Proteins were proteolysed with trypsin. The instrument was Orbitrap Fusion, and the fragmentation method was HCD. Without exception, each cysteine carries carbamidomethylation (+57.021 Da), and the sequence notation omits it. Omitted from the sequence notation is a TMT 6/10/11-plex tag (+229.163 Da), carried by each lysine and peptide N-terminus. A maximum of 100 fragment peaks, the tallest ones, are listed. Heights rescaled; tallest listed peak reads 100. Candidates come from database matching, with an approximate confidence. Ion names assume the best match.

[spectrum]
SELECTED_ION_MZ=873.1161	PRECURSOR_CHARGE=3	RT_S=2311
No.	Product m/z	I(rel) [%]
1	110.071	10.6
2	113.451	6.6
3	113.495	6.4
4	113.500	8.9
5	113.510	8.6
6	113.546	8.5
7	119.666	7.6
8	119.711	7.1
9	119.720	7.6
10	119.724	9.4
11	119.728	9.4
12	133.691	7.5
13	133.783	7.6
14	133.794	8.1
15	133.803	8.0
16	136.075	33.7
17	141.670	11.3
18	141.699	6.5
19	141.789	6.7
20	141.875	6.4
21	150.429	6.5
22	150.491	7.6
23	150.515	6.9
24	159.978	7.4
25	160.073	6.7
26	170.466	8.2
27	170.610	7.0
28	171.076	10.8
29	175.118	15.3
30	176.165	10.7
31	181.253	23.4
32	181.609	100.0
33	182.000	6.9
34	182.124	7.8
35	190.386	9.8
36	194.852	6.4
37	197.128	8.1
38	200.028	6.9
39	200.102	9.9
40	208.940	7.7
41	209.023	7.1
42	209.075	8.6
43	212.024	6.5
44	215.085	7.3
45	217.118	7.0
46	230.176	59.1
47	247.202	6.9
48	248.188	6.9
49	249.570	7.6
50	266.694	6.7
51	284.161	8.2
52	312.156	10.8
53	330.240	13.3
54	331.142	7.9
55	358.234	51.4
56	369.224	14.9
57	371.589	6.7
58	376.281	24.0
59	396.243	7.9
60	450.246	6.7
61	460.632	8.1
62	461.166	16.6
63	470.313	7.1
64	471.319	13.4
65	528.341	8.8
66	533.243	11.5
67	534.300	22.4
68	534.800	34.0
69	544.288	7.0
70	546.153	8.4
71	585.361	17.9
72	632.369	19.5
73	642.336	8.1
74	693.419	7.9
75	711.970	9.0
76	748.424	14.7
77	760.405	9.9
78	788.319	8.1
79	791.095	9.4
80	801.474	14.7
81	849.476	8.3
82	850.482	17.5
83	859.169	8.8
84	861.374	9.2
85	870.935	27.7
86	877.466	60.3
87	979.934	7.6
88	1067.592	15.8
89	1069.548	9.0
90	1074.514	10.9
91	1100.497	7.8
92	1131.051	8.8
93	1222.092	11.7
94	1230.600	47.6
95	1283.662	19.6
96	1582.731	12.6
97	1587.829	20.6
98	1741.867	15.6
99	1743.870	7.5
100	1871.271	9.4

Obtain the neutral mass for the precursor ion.
In daltons, 2616.326, from (m/z − 1.00728) × 3.

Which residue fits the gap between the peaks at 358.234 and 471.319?
Between the peaks lies a gap of 113.085, matching leucine or isoleucine (L/I), for which the residue mass is 113.084.

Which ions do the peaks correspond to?
m/z 175.118: y1
m/z 266.694: y2²⁺
m/z 396.243: y4²⁺
m/z 1067.592: y6
m/z 534.300: y6²⁺
m/z 1283.662: y8
m/z 642.336: y8²⁺
m/z 870.935: y12²⁺
m/z 358.234: b1
m/z 471.319: b2
m/z 528.341: b3
m/z 585.361: b4
m/z 748.424: b5
m/z 877.466: b6
m/z 1222.092: b17²⁺
m/z 330.240: a1
m/z 849.476: a6
m/z 136.075: imm(Y)

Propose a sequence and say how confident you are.
QIGGYEPCTVTDFEVCKR
Match probability: 0.99
Could also be: none close

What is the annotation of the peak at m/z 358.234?
What appears at m/z 358.234 is b1, namely the first residue (Q), charge 1+.

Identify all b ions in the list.
b1, b2, b3, b4, b5, b6 and b17.